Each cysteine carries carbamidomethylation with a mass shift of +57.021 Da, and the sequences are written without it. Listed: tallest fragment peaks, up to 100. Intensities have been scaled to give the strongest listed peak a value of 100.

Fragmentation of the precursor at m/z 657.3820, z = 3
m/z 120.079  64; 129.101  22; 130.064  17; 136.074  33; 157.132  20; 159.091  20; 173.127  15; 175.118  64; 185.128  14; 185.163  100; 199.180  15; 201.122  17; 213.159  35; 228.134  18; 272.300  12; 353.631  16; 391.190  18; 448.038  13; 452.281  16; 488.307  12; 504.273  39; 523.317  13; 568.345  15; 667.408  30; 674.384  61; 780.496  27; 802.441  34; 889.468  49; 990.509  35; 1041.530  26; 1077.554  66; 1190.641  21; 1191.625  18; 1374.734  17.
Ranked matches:
* VLGGLGVAIISTSQGLLTDR	0.99
Modified residues: none
Molecular formula: C86H152N24O28
Theoretical neutral mass: 1969.1208 Da
Intensity explained: 69%
Bonds covered: 12 of 19
Precursor neutral mass: 1969.124 Da
Order not shown by the fragments: V1-L2, G3-V7, G15-L16, T18-D19
Ions assigned: y1 at 175.118; y3 at 391.190; y4 at 504.273; y6 at 674.384; y7 at 802.441; y8 at 889.468; y9 at 990.509; y10 at 1077.554; y11 at 1190.641; y13 at 1374.734; b2 at 213.159; b8 at 667.408; b9 at 780.496; a2 at 185.163; AI-CO internal at 157.132; IS-CO internal at 173.127; AI internal at 185.128; IS internal at 201.122; LGG internal at 228.134

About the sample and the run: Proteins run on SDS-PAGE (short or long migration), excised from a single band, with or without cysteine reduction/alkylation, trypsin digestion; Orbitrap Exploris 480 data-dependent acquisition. Experimental condition: material: tomb wall material. The protease used was trypsin. These spectra were measured on Orbitrap Exploris 480.